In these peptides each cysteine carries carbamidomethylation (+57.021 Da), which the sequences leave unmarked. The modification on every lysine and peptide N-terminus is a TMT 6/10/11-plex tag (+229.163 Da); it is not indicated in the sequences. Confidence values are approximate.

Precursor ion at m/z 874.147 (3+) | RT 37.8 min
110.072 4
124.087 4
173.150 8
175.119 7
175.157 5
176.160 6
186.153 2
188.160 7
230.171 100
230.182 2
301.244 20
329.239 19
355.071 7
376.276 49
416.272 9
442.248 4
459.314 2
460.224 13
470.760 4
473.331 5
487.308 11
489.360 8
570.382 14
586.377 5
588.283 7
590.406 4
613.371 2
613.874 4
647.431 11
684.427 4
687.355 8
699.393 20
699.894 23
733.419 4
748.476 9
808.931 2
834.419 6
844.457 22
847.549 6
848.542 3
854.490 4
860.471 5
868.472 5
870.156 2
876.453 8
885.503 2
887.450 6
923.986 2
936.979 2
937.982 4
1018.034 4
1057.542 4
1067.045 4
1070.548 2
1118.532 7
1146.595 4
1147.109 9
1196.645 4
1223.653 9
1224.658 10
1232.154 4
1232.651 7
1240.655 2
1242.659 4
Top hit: VSAVN[Ammonia-loss]GAGKGDSCEVTGTIK
Reliability: favoured
Precursor neutral mass: 2619.419 Da
Ions assigned: 376.276 is y1, 489.360 is y2, 590.406 is y3, 647.431 is y4, 748.476 is y5, 847.549 is y6, 1223.653 is y9, 1018.034 is y16++, 1146.595 is y19++, 329.239 is b1, 416.272 is b2, 487.308 is b3, 586.377 is b4, 868.472 is b8, 613.371 is b9++, 699.393 is b11++, 887.450 is b14++, 936.979 is b15++, 1057.542 is b18-H2O++, 301.244 is a1, 459.314 is a3, 230.171 is whole tag, 699.894 is b11++ 13C, 1224.658 is y9 13C

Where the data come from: Sample from Mus musculus. Recorded for this sample: strain: C57BL/6 background; material: tibialis anterior muscle; health: mixed: healthy and Duchenne muscular dystrophy models; time: 16 weeks of age; multiplexed genotypes: wild type, mdx, mdx52 (3 mice each); fraction: IEF fraction 44. Digestion of the proteins employed trypsin. Fragmentation by HCD; spectra measured on Q Exactive.